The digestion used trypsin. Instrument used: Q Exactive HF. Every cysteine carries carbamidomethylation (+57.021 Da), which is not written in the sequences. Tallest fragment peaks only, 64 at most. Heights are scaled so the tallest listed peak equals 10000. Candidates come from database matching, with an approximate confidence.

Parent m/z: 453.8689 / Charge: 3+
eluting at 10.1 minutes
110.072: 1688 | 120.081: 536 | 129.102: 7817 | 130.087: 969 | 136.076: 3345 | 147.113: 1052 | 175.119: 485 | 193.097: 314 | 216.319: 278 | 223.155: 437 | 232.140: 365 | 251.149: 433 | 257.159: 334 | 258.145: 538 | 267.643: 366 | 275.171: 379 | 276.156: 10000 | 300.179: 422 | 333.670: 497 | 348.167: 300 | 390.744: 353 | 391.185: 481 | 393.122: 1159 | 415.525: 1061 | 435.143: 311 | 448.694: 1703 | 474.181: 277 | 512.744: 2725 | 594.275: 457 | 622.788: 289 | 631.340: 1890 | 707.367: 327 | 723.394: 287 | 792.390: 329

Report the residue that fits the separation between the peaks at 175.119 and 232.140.
Here the gap is 57.021, a match for glycine (G) with its residue mass of 57.021.

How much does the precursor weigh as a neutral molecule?
Result 1358.585 Da; calc: (m/z − 1.00728) × 3.

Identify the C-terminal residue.
That is arginine (R).

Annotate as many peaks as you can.
276.156 y4++, 136.076 immonium Y, 512.744 y8++, 448.694 y7++, 415.525 y10+++, 333.670 y5++, 175.119 y1, 391.185 y6++, 594.275 y9++, 267.643 y4-NH3++, 232.140 y2, 622.788 y10++, 474.181 int(KDDD)

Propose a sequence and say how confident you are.
  DGYKDDDYRGR	99%